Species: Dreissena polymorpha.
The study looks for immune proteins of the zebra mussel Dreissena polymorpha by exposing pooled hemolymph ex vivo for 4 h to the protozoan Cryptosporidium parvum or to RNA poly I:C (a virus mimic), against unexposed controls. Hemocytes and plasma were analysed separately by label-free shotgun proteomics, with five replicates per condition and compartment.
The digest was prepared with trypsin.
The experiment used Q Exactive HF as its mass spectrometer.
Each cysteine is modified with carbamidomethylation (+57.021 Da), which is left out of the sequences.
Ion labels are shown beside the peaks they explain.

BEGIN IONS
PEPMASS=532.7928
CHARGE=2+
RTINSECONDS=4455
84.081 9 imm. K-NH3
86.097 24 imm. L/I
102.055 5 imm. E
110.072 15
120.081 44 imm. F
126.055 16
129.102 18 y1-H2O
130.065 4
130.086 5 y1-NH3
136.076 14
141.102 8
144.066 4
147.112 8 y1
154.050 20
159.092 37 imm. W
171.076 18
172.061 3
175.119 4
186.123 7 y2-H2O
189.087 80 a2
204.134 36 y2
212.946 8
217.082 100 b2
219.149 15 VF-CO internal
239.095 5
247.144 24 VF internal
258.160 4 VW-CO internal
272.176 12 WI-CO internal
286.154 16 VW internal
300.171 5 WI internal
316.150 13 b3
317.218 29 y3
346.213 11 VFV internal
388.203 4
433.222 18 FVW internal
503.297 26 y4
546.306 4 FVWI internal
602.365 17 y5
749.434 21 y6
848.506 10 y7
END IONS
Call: SEVFVWIGK, 60%; TDVFVWIGK, 40%
Another sequence also explains some of the peaks.